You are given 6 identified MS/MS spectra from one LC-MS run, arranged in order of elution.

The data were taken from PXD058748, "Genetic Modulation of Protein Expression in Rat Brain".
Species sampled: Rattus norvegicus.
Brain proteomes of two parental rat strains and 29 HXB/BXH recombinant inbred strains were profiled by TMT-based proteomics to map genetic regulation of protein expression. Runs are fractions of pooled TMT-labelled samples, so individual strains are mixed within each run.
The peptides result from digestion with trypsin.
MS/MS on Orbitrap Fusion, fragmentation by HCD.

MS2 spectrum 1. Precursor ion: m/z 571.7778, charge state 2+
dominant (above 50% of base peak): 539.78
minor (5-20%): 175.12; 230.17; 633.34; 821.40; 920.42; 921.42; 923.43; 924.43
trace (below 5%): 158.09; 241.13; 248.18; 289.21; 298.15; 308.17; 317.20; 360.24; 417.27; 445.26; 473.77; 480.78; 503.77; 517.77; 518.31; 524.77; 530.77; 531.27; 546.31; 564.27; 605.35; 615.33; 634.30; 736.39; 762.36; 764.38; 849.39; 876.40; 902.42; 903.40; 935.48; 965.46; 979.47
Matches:
1. (tmt)-SQTSMGM(ox)R (0.98)
Chemical formula: C41[13C]4H80N13[15N]O16S2
Backbone bonds with an ion: 7 of 7
Assignments: precursor-CH4SO^2 = 539.78 | b4 = 633.34 | b6 = 821.40 | cleaved tag = 230.17 | y1 = 175.12 | b5 = 764.38 | b1 = 317.20 | b3 = 546.31 | y1-NH3 = 158.09 | b2 = 445.26 | a5 = 736.39 | a4 = 605.35 | y7-CH4SO = 762.36 | y6-CH4SO = 634.30 | a2 = 417.27 | b4-H2O = 615.33 | a1 = 289.21 | a3 = 518.31

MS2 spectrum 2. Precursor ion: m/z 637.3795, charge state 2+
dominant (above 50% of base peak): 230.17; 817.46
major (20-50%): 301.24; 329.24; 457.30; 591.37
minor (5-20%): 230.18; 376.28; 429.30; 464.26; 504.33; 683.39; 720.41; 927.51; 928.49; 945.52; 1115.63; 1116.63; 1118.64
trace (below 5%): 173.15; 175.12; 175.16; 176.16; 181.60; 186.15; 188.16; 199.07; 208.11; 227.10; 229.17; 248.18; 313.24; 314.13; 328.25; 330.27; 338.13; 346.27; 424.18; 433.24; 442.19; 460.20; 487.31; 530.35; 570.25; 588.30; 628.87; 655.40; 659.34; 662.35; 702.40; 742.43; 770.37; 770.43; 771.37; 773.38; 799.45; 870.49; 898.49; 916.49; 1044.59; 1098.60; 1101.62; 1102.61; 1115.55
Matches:
1. (tmt)-VQPESQK(tmt) (0.99)
Chemical formula: C50[13C]8H98N12[15N]2O17
Backbone bonds with an ion: 6 of 6
Assignments: cleaved tag = 230.17 | y5 = 817.46 | b1 = 329.24 | b2 = 457.30 | a1 = 301.24 | y3 = 591.37 | y1 = 376.28 | y6-NH3 = 928.49 | a2 = 429.30 | y6 = 945.52 | b4 = 683.39 | y2 = 504.33 | y4 = 720.41 | y6-H2O = 927.51 | y6-H2O^2 = 464.26 | a4 = 655.40 | b5 = 770.43 | b6 = 898.49 | precursor-NH3^2 = 628.87 | y4-H2O = 702.40 | internal-QPES = 442.19 | a6 = 870.49 | y2-NH3 = 487.31 | a5 = 742.43 | internal-PE = 227.10 | internal-PES = 314.13 | y5-H2O = 799.45

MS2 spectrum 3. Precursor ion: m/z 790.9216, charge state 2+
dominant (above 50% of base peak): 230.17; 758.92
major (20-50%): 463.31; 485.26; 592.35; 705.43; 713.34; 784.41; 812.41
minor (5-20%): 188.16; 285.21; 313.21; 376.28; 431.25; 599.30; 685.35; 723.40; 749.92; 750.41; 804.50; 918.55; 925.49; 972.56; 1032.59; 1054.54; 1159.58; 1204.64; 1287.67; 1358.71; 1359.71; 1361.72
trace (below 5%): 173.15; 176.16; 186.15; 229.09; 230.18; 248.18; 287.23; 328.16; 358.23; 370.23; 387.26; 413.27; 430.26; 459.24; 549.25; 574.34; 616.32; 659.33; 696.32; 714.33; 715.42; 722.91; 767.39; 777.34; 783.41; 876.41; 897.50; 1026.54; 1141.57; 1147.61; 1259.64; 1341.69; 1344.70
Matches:
1. (tmt)-M(ox)GDNNVIESK(tmt) (0.99)
Chemical formula: C60[13C]8H115N15[15N]2O23S
Backbone bonds with an ion: 9 of 9
Assignments: precursor-CH4SO^2 = 758.92 | cleaved tag = 230.17 | b5-CH4SO = 713.34 | b3-CH4SO = 485.26 | y2 = 463.31 | y3 = 592.35 | y4 = 705.43 | b6-CH4SO = 812.41 | b7-CH4SO = 925.49 | y1 = 376.28 | b8-CH4SO = 1054.54 | y7 = 1032.59 | b4-CH4SO = 599.30 | y9 = 1204.64 | y5 = 804.50 | y6 = 918.55 | b2-CH4SO = 370.23 | b5 = 777.34 | b9-CH4SO = 1141.57 | y3-H2O = 574.34 | b6 = 876.41 | b3 = 549.25 | internal-NNV = 328.16 | y8 = 1147.61

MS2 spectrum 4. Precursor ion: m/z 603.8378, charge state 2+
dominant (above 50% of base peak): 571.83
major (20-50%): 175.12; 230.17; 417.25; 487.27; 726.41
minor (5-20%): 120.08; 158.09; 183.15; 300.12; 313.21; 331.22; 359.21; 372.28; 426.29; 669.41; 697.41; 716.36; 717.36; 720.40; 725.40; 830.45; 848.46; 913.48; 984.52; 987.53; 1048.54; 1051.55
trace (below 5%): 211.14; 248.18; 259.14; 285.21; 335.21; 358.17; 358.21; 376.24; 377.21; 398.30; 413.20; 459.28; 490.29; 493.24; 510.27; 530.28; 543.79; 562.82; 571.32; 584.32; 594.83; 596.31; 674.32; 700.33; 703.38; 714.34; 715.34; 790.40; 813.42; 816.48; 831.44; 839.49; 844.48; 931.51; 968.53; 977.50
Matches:
1. (tmt)-EQPIFSTR (0.99)
Chemical formula: C51[13C]4H88N13[15N]O16
Backbone bonds with an ion: 7 of 7
Assignments: y1 = 175.12 | b2 = 487.27 | cleaved tag = 230.17 | b1 = 359.21 | b4 = 697.41 | y6 = 720.40 | y7 = 848.46 | a1 = 331.22 | y7-H2O = 830.45 | y1-NH3 = 158.09 | a4 = 669.41 | immonium F = 120.08 | b3 = 584.32 | a2 = 459.28 | b5 = 844.48 | precursor-H2O^2 = 594.83 | y2-NH3 = 259.14 | y4-NH3 = 493.24 | y4 = 510.27 | y7-NH3 = 831.44 | a5 = 816.48 | internal-PIF = 358.21 | y6-NH3 = 703.38 | b6 = 931.51

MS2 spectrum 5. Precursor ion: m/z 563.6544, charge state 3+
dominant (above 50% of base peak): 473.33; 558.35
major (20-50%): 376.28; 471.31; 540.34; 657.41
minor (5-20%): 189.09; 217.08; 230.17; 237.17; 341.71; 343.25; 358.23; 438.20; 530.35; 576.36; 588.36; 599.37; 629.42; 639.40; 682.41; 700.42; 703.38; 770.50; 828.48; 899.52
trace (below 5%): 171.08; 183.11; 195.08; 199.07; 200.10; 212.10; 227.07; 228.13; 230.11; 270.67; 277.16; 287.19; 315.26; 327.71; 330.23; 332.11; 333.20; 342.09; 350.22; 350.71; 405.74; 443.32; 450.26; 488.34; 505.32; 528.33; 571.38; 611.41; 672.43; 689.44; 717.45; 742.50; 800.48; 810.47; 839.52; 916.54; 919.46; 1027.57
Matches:
1. (tmt)-GALSVISEDDPK(tmt) (0.99)
Chemical formula: C68[13C]8H127N15[15N]2O25
Backbone bonds with an ion: 10 of 11
Assignments: y2 = 473.33 | b4 = 558.35 | b5 = 657.41 | b3 = 471.31 | y1 = 376.28 | b4-H2O = 540.34 | cleaved tag = 230.17 | a5 = 629.42 | y2^2 = 237.17 | b5-H2O = 639.40 | b2 = 358.23 | internal-SE-CO = 189.09 | internal-SE = 217.08 | b6 = 770.50 | a4 = 530.35 | y4 = 703.38 | y3 = 588.36 | a3 = 443.32 | y6 = 919.46 | internal-SED = 332.11 | b7-H2O = 839.52 | a2 = 330.23 | internal-SE-H2O = 199.07 | b1 = 287.19 | a6 = 742.50

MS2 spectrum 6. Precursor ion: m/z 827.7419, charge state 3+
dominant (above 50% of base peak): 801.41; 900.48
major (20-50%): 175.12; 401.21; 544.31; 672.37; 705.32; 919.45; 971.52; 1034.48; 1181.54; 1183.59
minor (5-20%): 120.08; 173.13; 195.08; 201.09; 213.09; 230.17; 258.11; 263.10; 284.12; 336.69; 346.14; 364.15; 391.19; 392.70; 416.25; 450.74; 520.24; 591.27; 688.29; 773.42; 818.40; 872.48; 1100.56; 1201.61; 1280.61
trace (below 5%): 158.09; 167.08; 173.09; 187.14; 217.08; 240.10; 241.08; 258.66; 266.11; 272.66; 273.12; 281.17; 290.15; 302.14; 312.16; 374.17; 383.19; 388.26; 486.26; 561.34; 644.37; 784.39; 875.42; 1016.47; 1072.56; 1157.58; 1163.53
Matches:
1. (tmt)-WQQEVAETVFDTINAETDR (0.99)
Chemical formula: C105[13C]4H166N27[15N]O38
Backbone bonds with an ion: 18 of 18
Assignments: b4 = 801.41 | b5 = 900.48 | y10 = 1181.54 | b3 = 672.37 | b2 = 544.31 | y8 = 919.45 | b6 = 971.52 | y1 = 175.12 | y6 = 705.32 | y9 = 1034.48 | b8-H2O = 1183.59 | internal-AET-H2O = 284.12 | b7 = 1100.56 | b1 = 416.25 | a4 = 773.42 | y3 = 391.19 | y7 = 818.40 | immonium F = 120.08 | y5 = 591.27 | internal-AE = 201.09 | a5 = 872.48 | cleaved tag = 230.17 | b8 = 1201.61 | y6-NH3 = 688.29 | internal-FD = 263.10 | y4 = 520.24 | internal-FDT = 364.15 | internal-FDT-H2O = 346.14 | y11 = 1280.61 | internal-QE = 258.11 | y1-NH3 = 158.09 | a3 = 644.37 | y10-H2O = 1163.53 | y3-NH3 = 374.17 | internal-DT = 217.08 | internal-AE-CO = 173.09 | y2-NH3 = 273.12 | internal-AET = 302.14 | y9-H2O = 1016.47 | y2 = 290.15 | a7 = 1072.56 | b4-NH3 = 784.39 | internal-QE-H2O = 240.10 | a1 = 388.26